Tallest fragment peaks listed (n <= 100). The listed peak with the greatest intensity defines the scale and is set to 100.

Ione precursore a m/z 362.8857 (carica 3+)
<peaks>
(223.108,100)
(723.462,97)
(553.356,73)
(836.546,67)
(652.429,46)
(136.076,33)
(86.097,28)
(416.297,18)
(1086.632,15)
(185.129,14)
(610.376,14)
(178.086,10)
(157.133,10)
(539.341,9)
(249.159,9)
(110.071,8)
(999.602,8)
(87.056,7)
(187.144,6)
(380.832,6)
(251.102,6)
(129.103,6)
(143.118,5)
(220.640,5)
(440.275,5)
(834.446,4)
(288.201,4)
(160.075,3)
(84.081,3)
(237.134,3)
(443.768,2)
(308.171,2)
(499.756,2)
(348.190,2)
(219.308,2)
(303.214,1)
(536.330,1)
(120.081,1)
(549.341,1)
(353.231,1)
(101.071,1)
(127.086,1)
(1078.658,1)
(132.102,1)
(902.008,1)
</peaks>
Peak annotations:
132.102	y1
288.201	y2
416.297	y3
553.356	y4
652.429	y5
723.462	y6
836.546	y7
999.602	y8
251.102	b2
536.330	y4-NH3
223.108	a2
157.133	int. LA-CO
185.129	int. LA
237.134	int. VH
308.171	int. AVH
348.190	int. YLA
84.081	imm(K-NH3)
86.097	imm(L/I)
110.071	imm(H)
136.076	imm(Y)
Rank 1: SYLAVHKRI [very strong, 99%]
PTMs: none; Precursor error: +0.6 ppm; Bonds covered: 8 of 8; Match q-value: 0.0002; Source protein: Zinc finger protein 557 (ZNF557, Q8N988); Position in protein: 186-194; Organism: Homo sapiens; Neutral mass: 1085.635 Da; Residues whose order the peaks leave open: none

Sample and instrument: The sample derives from Homo sapiens. The sample: extract: MHC class I immunoprecipitated peptides. No protease was used to prepare these peptides. Mass spectrometer: orbitrap.